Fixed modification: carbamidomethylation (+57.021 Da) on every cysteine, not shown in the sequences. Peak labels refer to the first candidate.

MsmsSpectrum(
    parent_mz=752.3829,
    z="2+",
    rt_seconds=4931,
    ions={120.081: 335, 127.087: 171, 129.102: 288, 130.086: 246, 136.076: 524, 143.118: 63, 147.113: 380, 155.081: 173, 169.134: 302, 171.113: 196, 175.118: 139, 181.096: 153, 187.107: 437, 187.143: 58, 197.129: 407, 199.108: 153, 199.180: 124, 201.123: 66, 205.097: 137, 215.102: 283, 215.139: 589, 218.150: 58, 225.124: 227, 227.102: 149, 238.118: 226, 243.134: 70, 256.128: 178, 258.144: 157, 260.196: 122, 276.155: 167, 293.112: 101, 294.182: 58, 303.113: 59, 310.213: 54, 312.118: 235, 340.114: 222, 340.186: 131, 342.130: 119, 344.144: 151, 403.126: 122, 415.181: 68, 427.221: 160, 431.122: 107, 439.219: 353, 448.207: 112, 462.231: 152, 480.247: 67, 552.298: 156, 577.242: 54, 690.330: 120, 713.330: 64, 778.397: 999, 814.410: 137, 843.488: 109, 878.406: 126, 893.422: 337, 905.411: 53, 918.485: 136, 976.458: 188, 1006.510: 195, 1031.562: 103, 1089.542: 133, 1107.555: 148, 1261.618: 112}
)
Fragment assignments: 147.113 (y1 +K) | 276.155 (y2 +E) | 439.219 (y3 +Y) | 552.298 (y4 +I) | 778.397 (y6 +PE) | 893.422 (y7 +D) | 1006.510 (y8 +L) | 1107.555 (y9 +T) | 1261.618 (y11 +GP) | 243.134 (b2 +EI) | 129.102 (y1-H2O) | 130.086 (y1-NH3) | 258.144 (y2-H2O) | 1089.542 (y9-H2O) | 225.124 (b2-H2O) | 480.247 (b5-H2O) | 215.139 (a2) | 127.087 (internal-GP-CO) | 143.118 (internal-IG-CO) | 155.081 (internal-GP) | 171.113 (internal-IG) | 181.096 (internal-PT-H2O) | 199.108 (internal-PT) | 227.102 (internal-PE) | 238.118 (internal-GPT-H2O) | 256.128 (internal-GPT) | 293.112 (internal-YE) | 340.186 (internal-PEI) | 342.130 (internal-DPE) | 427.221 (internal-PTLD) | 136.076 (Y immonium)
Matches:
#1 EIGPTLDPEIYEK, 50%
#2 ELGPTLDPEIYEK, 50%
Mass alone cannot separate the I and L versions.

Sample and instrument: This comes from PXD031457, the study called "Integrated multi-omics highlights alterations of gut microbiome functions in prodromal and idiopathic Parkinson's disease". The sample: organism: human gut metagenome; material: feces. The digestion used trypsin. MS instrument: Q Exactive HF.